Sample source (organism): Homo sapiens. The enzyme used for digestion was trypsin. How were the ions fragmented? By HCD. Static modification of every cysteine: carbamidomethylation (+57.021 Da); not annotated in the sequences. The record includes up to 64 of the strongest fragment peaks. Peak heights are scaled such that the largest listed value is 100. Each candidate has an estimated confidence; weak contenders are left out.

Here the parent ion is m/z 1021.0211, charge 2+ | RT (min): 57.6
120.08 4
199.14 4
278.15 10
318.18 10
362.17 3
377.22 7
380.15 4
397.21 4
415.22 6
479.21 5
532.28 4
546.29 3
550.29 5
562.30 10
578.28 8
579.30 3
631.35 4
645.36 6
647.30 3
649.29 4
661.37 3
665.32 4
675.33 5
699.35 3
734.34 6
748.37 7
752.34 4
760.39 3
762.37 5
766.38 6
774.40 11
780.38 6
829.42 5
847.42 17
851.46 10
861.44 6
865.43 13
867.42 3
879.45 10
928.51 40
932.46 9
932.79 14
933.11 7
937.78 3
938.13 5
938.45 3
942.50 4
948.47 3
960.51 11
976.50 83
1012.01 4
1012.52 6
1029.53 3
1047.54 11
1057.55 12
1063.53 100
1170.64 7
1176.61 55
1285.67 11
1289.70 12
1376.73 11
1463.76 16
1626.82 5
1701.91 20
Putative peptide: VVSQ(deam)YSSLLSPMSVNAVMK
ID confidence: confident
Elemental formula: C89H149N21O29S2; Calculated mass: 2040.0272 Da; Precursor error: +0.2 ppm; Share of listed intensity explained: 64%; Backbone bonds with an ion: 13 of 18; Organism: Homo sapiens; Measured neutral mass: 2040.028 Da
Assigned peaks:
120.08 4 none
199.14 4 b_2
278.15 10 y_2
318.18 10 none
362.17 3 none
377.22 7 y_3
380.15 4 SQ(deam)Y internal
397.21 4 b_4-H2O
415.22 6 b_4
479.21 5 VSQ(deam)Y internal
532.28 4 none
546.29 3 none
550.29 5 a_5
562.30 10 y_5
578.28 8 b_5
579.30 3 none
631.35 4 none
645.36 6 none
647.30 3 b_6-H2O
649.29 4 none
661.37 3 y_6
665.32 4 b_6
675.33 5 none
699.35 3 none
734.34 6 b_7-H2O
748.37 7 none
752.34 4 b_7
760.39 3 none
762.37 5 none
766.38 6 none
774.40 11 none
780.38 6 none
829.42 5 none
847.42 17 b_8-H2O
851.46 10 none
861.44 6 y_8-H2O
865.43 13 b_8
867.42 3 none
879.45 10 y_8
928.51 40 none
932.46 9 none
932.79 14 none
933.11 7 none
937.78 3 none
938.13 5 none
938.45 3 none
942.50 4 none
948.47 3 none
960.51 11 b_9-H2O
976.50 83 y_9
1012.01 4 p-H2O++
1012.52 6 p-NH3++
1029.53 3 none
1047.54 11 b_10-H2O
1057.55 12 none
1063.53 100 y_10
1170.64 7 none
1176.61 55 y_11
1285.67 11 none
1289.70 12 y_12
1376.73 11 y_13
1463.76 16 y_14
1626.82 5 y_15
1701.91 20 none